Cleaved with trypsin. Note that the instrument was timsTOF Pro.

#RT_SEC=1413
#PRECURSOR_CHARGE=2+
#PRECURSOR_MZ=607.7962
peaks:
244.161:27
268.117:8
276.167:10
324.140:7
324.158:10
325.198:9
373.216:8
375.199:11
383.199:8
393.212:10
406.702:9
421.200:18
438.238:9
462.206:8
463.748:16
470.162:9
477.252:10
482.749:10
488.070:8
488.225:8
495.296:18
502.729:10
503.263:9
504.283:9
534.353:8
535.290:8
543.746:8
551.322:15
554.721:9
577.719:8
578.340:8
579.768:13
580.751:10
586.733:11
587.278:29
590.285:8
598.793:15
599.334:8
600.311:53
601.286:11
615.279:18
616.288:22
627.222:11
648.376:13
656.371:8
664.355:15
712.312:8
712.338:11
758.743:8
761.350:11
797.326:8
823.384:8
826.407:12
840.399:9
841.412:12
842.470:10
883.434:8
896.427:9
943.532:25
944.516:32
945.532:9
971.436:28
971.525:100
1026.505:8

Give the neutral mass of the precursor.
In daltons, 1213.578, from (m/z − 1.00728) × 2.

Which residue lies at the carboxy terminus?
K, that is, lysine.

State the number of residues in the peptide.
10 residues.

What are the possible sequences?
KDFSHPQMPK 95%

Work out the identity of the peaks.
244.16,y2
375.20,y3
503.26,y4
543.75,y9^2
598.79,prec-H2O^2
600.31,y5
615.28,b5
712.34,b6
823.38,b7-NH3
840.40,b7
971.44,b8

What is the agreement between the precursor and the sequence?
We calculate m/z 607.8030, so the error is -11.1 ppm.

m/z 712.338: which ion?
m/z 712.338 is assigned as b6, that is, the first 6 residues (KDFSHP), charge 1+.